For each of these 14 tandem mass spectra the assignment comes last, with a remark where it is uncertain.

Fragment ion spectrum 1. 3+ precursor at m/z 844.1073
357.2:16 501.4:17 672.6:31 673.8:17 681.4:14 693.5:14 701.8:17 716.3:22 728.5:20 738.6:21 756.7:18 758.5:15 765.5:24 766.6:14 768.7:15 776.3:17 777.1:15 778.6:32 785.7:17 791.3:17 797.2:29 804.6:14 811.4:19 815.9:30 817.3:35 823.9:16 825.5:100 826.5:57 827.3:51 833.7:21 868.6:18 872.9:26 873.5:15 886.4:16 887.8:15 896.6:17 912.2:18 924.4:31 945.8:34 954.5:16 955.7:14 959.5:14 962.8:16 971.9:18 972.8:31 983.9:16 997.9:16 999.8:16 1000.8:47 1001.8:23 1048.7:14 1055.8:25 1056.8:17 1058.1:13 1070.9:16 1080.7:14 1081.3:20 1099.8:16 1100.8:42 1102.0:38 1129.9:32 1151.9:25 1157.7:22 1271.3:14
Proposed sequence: DIVEM[Oxidation]VALIVSDAGEWLNGQVVR at M+1
Confidence: 85%
Interpreted peaks: y4 at 501.4; y6 at 672.6; y13^2 at 716.3; y14-H2O^2 or b7-H2O at 756.7; y14^2 at 765.5; y7 at 785.7; b8 at 887.8; b9 at 1000.8; b9+i at 1001.8; b10 at 1099.8; y9 at 1100.8; y10 at 1157.7

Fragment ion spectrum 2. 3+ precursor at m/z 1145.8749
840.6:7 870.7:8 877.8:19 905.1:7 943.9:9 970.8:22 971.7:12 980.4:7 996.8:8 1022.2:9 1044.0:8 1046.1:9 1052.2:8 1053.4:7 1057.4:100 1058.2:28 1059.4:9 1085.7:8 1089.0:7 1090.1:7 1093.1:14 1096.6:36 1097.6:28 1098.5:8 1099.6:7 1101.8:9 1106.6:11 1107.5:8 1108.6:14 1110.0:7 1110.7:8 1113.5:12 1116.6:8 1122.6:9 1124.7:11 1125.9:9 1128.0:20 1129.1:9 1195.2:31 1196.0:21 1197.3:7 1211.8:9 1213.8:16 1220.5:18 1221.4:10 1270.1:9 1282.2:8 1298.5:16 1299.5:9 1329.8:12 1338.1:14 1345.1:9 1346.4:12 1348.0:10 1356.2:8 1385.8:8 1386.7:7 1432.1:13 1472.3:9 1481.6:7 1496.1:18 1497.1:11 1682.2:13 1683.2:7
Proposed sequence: unassigned

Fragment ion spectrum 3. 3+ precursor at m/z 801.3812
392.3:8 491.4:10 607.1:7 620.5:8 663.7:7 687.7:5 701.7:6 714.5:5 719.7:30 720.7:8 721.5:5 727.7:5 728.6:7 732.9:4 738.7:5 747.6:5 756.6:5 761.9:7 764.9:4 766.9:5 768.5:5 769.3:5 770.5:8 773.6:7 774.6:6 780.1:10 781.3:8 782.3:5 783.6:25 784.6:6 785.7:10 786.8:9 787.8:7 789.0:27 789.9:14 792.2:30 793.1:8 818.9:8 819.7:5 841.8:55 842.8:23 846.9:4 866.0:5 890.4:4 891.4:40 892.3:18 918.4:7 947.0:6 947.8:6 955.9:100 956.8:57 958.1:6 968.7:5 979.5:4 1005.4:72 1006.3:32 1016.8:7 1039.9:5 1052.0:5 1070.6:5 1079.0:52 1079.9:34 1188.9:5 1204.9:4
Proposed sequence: DEFVEVVEQ[Deamidated]LMGAESGDSFRR at M+1
Confidence: 45%
Not ruled out: DEFVEVVEQLMGAESGDSFRR at M+2 - 45%
Interpreted peaks for the first candidate: b3 at 392.3; b4 at 491.4; y11^2 at 607.1; b5 at 620.5; y14-H2O^2 at 783.6; y15^2 at 841.8; y16^2 at 891.4; y17^2 at 955.9; y18^2 at 1005.4; y19^2 at 1079.0

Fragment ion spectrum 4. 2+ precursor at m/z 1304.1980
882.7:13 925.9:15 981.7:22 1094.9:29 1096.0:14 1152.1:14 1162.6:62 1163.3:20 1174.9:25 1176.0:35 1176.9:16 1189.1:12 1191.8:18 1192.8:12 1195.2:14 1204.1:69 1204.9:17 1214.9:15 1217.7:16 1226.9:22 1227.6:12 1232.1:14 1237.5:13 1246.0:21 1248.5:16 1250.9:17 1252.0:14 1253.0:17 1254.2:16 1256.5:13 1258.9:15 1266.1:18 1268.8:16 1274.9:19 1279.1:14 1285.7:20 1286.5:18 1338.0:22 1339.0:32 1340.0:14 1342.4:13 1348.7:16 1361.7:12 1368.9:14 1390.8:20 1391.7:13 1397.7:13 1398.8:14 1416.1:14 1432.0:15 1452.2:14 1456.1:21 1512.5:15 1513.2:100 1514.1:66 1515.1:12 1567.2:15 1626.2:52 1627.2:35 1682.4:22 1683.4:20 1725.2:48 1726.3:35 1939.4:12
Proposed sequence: unidentified

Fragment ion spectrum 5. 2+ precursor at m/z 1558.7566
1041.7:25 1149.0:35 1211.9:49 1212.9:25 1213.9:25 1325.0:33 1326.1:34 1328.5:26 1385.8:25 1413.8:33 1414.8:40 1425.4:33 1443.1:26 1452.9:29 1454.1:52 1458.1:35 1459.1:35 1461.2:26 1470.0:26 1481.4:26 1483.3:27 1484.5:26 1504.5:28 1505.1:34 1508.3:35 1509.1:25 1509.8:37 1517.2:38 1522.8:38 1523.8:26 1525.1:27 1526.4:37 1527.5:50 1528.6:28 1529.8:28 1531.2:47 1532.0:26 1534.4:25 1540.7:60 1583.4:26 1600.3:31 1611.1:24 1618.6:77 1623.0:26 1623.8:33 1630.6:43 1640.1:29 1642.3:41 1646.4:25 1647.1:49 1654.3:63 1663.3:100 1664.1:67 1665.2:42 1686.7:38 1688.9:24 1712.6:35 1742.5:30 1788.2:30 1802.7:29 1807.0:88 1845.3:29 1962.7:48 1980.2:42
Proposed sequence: LSPFSDYVGAVDSN[Deamidated]PLQLGLYM[Oxidation]AEELNR at M+1
Confidence: 20%
Not ruled out: LSPFSDYVGAVDSNPLQ[Deamidated]LGLYM[Oxidation]AEELNR at M+1 - 10%
Interpreted peaks for the first candidate: y8 at 1041.7; y10 at 1211.9; y10+i at 1212.9; y11 at 1325.0; y11+i at 1326.1; y12 at 1452.9; b14 at 1454.1; y14 at 1663.3; y17 at 1980.2

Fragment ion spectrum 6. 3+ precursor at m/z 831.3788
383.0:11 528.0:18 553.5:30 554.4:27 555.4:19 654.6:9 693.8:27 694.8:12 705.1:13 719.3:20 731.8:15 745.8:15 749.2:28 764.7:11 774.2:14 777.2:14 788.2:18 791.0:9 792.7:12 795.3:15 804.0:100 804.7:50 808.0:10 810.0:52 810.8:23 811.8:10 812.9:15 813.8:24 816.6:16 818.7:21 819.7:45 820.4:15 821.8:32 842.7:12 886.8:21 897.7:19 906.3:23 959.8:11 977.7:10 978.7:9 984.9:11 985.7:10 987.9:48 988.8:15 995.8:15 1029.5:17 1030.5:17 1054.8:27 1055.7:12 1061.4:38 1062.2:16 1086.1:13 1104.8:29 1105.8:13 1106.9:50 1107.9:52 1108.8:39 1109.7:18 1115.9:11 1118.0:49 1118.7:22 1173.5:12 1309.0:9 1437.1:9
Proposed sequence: EKLM[Oxidation]YQWAN[Deamidated]SDDDDSRLNFK
Confidence: 25%
Interpreted peaks: y18^3 at 745.8; y14^2 at 842.7; y15^2 at 906.3; y16^2 at 987.9; y17^2 at 1061.4; y18^2 at 1118.0

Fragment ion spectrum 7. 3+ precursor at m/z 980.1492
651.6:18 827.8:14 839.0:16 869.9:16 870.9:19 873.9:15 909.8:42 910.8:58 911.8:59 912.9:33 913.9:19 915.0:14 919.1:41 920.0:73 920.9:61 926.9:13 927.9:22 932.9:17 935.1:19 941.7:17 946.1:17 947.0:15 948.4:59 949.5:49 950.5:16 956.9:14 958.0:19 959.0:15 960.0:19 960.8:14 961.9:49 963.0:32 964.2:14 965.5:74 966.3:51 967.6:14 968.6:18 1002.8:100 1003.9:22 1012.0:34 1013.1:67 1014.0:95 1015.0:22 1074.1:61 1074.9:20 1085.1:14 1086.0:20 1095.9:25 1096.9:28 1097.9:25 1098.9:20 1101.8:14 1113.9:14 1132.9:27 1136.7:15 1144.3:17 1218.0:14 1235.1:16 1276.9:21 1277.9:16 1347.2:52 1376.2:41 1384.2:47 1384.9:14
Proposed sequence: unknown

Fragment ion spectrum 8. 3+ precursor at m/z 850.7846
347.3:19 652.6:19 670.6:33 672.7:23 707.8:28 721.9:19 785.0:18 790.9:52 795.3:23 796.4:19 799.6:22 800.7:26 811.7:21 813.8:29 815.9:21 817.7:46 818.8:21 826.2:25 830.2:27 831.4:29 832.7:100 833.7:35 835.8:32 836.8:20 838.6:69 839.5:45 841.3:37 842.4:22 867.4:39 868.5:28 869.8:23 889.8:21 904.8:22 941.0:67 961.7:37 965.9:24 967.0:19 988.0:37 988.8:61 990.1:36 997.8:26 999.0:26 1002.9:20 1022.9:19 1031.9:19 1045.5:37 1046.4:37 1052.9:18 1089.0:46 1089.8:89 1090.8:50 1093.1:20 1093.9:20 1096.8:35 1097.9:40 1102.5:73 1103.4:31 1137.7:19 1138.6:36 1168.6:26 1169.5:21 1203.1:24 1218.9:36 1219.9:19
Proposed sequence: EKDVVVFPAFGATVQEMQLLAEK at M+1
Confidence: 98%
Interpreted peaks: y3 at 347.3; b6-H2O at 652.6; b6 at 670.6; b15^2 at 795.3; b7-H2O at 799.6; b7-NH3 at 800.7; b7 at 817.7; y7 at 832.7; y7+i at 833.7; y16^2 at 867.4; y8 at 961.7; y18^2 at 990.1; y9 at 1089.8; y9+i at 1090.8; b20^2 at 1102.5; b21^2 or y21-H2O^2 at 1137.7

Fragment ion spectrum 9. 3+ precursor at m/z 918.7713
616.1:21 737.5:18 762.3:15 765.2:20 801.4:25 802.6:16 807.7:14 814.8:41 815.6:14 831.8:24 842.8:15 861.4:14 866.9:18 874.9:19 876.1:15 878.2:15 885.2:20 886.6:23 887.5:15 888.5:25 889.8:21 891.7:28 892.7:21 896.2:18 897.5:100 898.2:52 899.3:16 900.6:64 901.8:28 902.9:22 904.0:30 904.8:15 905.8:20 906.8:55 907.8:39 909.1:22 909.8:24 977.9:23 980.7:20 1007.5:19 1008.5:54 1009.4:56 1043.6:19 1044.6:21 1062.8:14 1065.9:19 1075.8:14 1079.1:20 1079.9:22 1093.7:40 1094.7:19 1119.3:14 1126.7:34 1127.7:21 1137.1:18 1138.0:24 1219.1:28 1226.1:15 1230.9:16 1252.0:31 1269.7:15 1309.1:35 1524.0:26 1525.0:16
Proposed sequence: HNDETNVVAIHPSNVPLDGM[Oxidation]TWYK at M+1
Confidence: 45%
Not ruled out: HNDETNVVAIHPSN[Deamidated]VPLDGM[Oxidation]TWYK - 5%
Interpreted peaks for the first candidate: b11^2 or y16^3 at 616.1; b14^2 at 765.2; y6 at 801.4; y6+i at 802.6; b15^2 at 814.8; b9 at 980.7; b10-H2O at 1075.8; y19^2 or b20^2 at 1079.1; b10 at 1093.7; b10+i at 1094.7; y9 at 1126.7; y9+i at 1127.7; b11 at 1230.9; y22^2 at 1252.0; y23^2 at 1309.1; y13 at 1524.0; y13+i at 1525.0

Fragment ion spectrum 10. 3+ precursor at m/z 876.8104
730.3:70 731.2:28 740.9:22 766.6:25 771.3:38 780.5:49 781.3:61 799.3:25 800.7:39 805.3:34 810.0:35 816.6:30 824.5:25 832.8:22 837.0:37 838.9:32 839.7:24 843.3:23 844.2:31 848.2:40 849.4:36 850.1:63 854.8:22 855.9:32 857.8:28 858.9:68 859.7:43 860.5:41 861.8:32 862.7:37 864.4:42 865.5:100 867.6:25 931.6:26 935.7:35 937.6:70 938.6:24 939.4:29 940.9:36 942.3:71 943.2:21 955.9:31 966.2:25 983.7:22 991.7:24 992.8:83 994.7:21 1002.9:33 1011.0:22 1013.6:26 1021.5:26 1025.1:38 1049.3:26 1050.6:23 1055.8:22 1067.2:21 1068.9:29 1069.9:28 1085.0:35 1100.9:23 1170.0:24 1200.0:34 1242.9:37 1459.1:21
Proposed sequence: LSVAASEVVVLTPANFDEIVLDPTK at M+1
Confidence: 20%
Not ruled out: LSVAASEVVVLTPAN[Deamidated]FDEIVLDPTK - 5%
Interpreted peaks for the first candidate: y13^2 at 730.3; y14^2 at 780.5; y15^2 at 837.0; b17^2 at 857.8

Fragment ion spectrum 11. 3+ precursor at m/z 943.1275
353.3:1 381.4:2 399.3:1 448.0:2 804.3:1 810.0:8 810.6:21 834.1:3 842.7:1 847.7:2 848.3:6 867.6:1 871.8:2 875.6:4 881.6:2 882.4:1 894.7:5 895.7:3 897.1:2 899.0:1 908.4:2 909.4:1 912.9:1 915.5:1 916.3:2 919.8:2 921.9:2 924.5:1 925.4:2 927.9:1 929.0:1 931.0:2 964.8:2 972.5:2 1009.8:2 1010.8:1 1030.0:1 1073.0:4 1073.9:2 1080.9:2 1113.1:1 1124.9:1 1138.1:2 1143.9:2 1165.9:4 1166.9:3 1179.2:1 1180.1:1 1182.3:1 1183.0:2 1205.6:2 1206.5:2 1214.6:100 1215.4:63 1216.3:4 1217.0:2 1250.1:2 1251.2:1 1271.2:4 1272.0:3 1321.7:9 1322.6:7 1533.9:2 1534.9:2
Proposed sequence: ALTLPGESELMDLM[Oxidation]EVADPDAVHTVR at M+2
Confidence: 40%
Not ruled out: ALTLPGESELM[Oxidation]DLMEVADPDAVHTVR at M+2 - 30%
Interpreted peaks for the first candidate: y8^2 at 448.0; y22^3 at 810.0; y23^3 at 847.7; y21^2 at 1165.9; b23-H2O^2 at 1217.0

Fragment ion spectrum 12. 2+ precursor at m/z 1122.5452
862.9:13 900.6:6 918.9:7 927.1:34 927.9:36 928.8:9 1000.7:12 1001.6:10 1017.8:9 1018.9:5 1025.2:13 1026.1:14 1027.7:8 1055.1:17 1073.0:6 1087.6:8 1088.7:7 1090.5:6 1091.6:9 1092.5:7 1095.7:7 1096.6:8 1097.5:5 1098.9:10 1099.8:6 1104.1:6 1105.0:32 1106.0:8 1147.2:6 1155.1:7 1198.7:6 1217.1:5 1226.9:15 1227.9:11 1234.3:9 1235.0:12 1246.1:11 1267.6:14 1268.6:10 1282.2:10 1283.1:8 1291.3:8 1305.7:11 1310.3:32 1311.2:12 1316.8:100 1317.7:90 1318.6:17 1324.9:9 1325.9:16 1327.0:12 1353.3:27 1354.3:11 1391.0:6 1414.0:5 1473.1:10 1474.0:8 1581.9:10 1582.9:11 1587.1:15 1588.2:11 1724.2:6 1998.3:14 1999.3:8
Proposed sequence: ENYLHNFVQATFFALGEDK at M+1
Confidence: 98%
Interpreted peaks: y15^2 at 862.9; b7-H2O at 900.6; b8-NH3 or y17^2 at 1000.7; b8 at 1017.8; b8+i at 1018.9; y9 at 1027.7; y10 at 1098.9; y10+i at 1099.8; b10-H2O at 1198.7; y11 at 1226.9; y11+i at 1227.9; y12 at 1325.9; y12+i at 1327.0; y13 at 1473.1; y13+i at 1474.0; y14 at 1587.1; y14+i at 1588.2; y15 at 1724.2

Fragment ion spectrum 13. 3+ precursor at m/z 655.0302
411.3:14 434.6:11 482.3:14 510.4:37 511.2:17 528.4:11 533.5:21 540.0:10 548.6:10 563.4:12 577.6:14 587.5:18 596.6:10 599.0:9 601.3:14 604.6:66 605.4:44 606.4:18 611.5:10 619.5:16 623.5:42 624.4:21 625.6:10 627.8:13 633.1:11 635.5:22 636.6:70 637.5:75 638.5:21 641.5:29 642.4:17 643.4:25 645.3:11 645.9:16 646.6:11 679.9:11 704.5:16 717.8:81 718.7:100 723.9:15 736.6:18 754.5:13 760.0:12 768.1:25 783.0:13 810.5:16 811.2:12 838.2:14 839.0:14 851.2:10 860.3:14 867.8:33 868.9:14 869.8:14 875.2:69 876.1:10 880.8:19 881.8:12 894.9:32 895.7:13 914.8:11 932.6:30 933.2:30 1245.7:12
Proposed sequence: EDIAVILISQYIANMIR at M+1
Confidence: 95%
Interpreted peaks: b8^2 at 434.6; b5 at 528.4; y4 at 533.5; y9^2 at 548.6; y5-NH3 at 587.5; y5 at 604.6; b11^2 at 623.5; b6 at 641.5; y6 at 717.8; b7-H2O at 736.6; b7 at 754.5; b15^2 at 838.2; b8 at 867.8; b8+i at 868.9; y7 at 880.8; y7+i at 881.8; b16^2 at 894.9

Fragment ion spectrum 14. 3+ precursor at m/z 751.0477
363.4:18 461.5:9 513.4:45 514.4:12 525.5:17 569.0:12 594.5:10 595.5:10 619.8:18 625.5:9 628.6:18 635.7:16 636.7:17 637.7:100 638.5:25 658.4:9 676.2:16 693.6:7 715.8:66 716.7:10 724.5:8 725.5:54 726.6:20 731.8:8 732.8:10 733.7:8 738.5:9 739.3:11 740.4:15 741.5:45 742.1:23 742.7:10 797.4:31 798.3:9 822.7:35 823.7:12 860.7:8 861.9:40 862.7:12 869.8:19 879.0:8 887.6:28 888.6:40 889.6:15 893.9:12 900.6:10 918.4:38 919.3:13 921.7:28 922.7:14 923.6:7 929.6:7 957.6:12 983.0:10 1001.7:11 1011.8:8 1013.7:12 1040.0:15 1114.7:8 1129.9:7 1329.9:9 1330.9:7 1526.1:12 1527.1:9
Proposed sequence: GDGGELELELTSKPVPDPSPGR at M+1
Confidence: 99%
Interpreted peaks: y7^2 at 363.4; y9^2 at 461.5; y5 at 513.4; y5+i at 514.4; y10^2 at 525.5; y11^2 at 569.0; y12^2 at 619.8; y6 at 628.6; b7 at 658.4; y13^2 at 676.2; y20^3 at 693.6; y7 at 725.5; y7+i at 726.6; y14^2 at 740.4; y15^2 at 797.4; b17-H2O^2 at 860.7; y16^2 at 861.9; b17^2 at 869.8; b9 at 900.6; y17^2 or b18^2 at 918.4; y9 at 921.7; y9+i at 922.7; y18^2 at 983.0; b10 at 1013.7; y20^2 at 1040.0; b11 at 1114.7; b13 at 1329.9; b13+i at 1330.9; b15 at 1526.1; b15+i at 1527.1

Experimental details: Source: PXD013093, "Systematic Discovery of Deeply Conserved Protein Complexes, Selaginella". Origin (species): Selaginella moellendorffii. Protein digestion was performed with trypsin. Spectra were acquired on Orbitrap Fusion Lumos. The fragment scans are low resolution (about ±0.5 m/z).